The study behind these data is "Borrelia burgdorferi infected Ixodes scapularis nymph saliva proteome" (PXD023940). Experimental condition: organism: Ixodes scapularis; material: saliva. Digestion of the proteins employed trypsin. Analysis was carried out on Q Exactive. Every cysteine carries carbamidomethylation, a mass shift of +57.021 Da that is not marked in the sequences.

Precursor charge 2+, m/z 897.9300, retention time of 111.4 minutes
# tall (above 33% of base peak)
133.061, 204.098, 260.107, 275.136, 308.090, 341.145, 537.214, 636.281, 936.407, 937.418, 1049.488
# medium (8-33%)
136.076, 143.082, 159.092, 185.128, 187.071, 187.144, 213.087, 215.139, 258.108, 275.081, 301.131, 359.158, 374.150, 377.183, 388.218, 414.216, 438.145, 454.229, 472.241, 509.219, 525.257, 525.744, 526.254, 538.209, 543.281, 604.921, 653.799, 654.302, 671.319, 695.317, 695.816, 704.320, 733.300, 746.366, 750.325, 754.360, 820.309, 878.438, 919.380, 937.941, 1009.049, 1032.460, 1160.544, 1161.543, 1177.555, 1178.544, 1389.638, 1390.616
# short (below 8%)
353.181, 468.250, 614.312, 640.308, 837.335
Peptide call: VCNYVNWIQQTIAAN as its M+1 isotope
Reliability: low, 55%
Also possible: VCNYVDWIQQTIAAN [very low, 30%]
The evidence is split between these peptides.
Labelled peaks (best match): y1 (133.061) | imm. Y (136.076) | internal AA (143.082) | imm. W (159.092) | internal IA (185.128) | y2-NH3 (187.071) | internal TI-CO (187.144) | y2 (204.098) | internal TI (215.139) | y3-NH3 (258.108) | b2 (260.107) | internal CN (275.081) | y3 (275.136) | internal NW (301.131) | b3 (374.150) | internal NYV (377.183) | y4 (388.218) | internal NWI (414.216) | internal CNY (438.145) | y5-NH3 (472.241) | a4 (509.219) | b4 (537.214) | b5 (636.281) | b6-NH3 (733.300) | b6 (750.325) | b7-NH3 (919.380) | b7 (936.407) | b7 13C (937.418) | b8-NH3 (1032.460) | b8 (1049.488) | b9 (1177.555) | b11-NH3 (1389.638)